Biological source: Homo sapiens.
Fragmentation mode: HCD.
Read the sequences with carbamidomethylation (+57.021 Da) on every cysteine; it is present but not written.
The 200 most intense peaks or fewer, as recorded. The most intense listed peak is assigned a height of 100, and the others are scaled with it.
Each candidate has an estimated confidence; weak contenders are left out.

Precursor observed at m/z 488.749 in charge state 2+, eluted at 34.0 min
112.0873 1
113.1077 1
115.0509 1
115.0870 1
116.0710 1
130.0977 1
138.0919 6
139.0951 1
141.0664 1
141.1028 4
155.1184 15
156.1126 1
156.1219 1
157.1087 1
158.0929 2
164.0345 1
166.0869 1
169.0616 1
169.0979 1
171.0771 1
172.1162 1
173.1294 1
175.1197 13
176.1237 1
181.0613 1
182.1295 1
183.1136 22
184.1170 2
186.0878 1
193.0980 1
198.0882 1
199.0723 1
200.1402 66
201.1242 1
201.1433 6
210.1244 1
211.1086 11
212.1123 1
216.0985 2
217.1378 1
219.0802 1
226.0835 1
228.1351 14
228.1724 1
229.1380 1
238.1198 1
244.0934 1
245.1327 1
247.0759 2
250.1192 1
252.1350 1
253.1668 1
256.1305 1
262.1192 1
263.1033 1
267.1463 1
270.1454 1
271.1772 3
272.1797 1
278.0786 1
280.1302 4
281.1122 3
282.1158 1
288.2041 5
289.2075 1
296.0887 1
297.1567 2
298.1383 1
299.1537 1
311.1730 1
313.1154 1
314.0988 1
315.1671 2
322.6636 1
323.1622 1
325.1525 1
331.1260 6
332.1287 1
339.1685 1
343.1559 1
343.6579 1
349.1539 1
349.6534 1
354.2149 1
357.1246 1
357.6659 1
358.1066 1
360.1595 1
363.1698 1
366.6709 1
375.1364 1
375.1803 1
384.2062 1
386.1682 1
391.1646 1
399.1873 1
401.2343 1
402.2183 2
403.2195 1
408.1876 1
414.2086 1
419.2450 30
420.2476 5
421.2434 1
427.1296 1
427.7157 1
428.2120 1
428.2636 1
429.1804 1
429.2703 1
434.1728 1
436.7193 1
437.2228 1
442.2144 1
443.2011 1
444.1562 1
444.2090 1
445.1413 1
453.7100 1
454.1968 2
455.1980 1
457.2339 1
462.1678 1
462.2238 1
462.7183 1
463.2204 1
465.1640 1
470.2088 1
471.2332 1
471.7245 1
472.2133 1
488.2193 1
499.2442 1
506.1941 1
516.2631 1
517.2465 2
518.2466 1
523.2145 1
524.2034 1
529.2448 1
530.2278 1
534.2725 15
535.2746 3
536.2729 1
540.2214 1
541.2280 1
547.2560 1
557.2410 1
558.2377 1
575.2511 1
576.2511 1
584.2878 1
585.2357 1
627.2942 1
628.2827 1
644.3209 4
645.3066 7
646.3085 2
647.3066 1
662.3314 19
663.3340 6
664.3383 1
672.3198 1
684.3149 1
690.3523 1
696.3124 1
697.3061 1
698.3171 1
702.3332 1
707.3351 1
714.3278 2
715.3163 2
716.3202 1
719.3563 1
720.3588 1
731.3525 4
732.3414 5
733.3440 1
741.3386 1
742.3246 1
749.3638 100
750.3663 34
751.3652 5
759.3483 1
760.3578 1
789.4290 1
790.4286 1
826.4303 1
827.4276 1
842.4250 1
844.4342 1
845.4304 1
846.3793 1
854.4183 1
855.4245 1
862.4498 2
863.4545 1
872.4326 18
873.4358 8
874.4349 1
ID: NLSQDMLR
Match confidence: confident, 99%
Formula: C39H69N13O14S; Theoretical neutral mass: 975.4808 Da; Bonds covered: 7 of 7; Precursor neutral mass: 975.483 Da; Residues whose order the peaks leave open: none
Explained peaks: 112.09 is immonium R-17 | 157.11 is y1-18 | 158.09 is y1-17 | 173.13 is internal-LS-28 | 175.12 is y1 | 176.12 is y1+i | 183.11 is internal-LS-18 | 184.12 is internal-LS-18+i | 198.09 is internal-SQ-18 | 200.14 is a2 | 201.12 is internal-LS | 201.14 is a2+i | 210.12 is b2-18 | 211.11 is b2-17 | 212.11 is b2-17+i | 216.10 is internal-SQ | 217.14 is internal-ML-28 | 219.08 is internal-DM-28 | 228.14 is b2 | 229.14 is b2+i | 244.09 is internal-QD | 245.13 is internal-ML | 247.08 is internal-DM | 271.18 is y2-17 | 272.18 is y2-17+i | 288.20 is y2 | 289.21 is y2+i | 297.16 is b3-18 | 298.14 is b3-17 | 313.12 is internal-SQD-18 | 315.17 is b3 | 322.66 is y5-18^2 | 323.16 is y5-18^2+i | 331.13 is internal-SQD | 332.13 is internal-SQD+i | 360.16 is internal-DML | 366.67 is y6-17^2 | 375.14 is internal-QDM | 401.23 is y3-18 | 402.22 is y3-17 | 403.22 is y3-17+i | 419.25 is y3 | 420.25 is y3+i | 444.21 is internal-LSQD | 462.17 is internal-SQDM | 488.22 is internal-QDML | 516.26 is y4-18 | 517.25 is y4-17 | 518.25 is y4-17+i | 534.27 is y4 | 535.27 is y4+i | 536.27 is y4+2i | 644.32 is y5-18 | 645.31 is y5-17 | 646.31 is y5-17+i | 647.31 is y5-17+2i | 662.33 is y5 | 663.33 is y5+i | 664.34 is y5+2i | 731.35 is y6-18 | 732.34 is y6-17 | 733.34 is y6-17+i | 749.36 is y6 | 750.37 is y6+i | 751.37 is y6+2i | 844.43 is y7-18 | 845.43 is y7-18+i | 862.45 is y7 | 863.45 is y7+i